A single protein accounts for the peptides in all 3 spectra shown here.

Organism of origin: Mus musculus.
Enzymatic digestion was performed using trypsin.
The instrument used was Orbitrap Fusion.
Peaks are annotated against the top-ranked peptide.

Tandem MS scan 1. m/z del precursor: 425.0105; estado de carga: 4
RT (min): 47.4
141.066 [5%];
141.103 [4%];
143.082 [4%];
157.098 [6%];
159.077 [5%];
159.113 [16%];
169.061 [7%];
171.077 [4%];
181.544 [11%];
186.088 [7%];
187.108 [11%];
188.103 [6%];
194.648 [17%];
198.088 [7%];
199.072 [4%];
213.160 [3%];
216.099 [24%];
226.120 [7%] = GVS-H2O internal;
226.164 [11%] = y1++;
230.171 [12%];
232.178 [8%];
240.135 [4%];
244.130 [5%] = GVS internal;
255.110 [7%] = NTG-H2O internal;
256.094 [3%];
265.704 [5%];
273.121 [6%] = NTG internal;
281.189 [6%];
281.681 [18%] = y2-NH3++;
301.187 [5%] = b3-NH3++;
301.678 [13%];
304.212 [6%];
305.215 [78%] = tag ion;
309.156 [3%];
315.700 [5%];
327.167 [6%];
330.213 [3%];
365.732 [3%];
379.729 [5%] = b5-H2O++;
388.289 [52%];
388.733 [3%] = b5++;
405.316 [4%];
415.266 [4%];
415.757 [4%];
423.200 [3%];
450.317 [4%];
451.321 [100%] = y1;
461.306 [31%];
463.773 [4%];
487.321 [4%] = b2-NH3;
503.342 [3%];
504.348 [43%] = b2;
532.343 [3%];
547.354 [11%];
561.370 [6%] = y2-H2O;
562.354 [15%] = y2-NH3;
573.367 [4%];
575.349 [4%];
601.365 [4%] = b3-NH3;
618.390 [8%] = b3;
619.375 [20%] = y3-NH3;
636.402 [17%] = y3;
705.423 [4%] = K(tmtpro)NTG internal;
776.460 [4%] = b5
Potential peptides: {"AK(tmtpro)NTGVSVGQK(tmtpro)": "98%"}

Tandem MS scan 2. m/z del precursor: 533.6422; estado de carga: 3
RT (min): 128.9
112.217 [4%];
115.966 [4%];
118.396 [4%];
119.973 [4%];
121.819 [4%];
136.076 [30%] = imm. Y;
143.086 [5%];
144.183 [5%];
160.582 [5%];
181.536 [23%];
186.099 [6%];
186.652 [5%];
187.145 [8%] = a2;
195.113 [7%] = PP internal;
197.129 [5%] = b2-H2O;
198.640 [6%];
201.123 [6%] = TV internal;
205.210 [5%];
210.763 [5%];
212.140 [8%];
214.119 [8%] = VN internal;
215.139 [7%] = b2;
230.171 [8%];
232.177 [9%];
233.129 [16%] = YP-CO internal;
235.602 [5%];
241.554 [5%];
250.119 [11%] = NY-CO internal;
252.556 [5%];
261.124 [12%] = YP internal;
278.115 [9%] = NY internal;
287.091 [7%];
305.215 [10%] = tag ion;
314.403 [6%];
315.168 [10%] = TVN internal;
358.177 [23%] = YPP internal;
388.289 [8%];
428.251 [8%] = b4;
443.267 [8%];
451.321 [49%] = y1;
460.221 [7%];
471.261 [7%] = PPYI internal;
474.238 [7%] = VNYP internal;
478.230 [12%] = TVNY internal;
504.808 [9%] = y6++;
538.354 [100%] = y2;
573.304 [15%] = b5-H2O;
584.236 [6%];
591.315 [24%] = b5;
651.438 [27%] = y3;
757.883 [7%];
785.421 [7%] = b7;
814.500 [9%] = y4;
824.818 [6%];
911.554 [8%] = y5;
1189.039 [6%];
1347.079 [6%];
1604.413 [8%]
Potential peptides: {"ITVNYPPYISK(tmtpro)": "99%"}

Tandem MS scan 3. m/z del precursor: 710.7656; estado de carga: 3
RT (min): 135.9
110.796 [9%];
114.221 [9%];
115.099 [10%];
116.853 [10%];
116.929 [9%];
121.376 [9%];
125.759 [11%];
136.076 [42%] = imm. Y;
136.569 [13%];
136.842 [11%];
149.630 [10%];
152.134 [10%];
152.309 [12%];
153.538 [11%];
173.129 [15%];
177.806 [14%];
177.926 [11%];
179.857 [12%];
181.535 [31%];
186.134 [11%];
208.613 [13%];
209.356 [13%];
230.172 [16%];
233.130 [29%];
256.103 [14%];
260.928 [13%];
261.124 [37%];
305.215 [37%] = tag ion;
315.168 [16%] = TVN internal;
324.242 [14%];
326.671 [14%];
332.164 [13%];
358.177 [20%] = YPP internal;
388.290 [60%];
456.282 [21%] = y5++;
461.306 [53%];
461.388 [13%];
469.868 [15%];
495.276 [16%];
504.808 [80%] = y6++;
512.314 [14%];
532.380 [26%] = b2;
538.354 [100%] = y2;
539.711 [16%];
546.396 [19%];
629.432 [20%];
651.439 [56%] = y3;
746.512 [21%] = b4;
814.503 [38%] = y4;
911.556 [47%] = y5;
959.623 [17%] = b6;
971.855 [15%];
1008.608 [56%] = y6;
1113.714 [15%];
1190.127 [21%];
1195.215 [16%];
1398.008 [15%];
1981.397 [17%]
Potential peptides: {"VK(tmtpro)ITVNYPPYISK(tmtpro)": "99%"}

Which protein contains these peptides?
Opioid binding protein/cell adhesion molecule-like (Opcml, G5E8G3).

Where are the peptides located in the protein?
VKITVNYPPYISK (216-228), ITVNYPPYISK (218-228), AKNTGVSVGQK (229-239).

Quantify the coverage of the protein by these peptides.
24/345 residues (7%).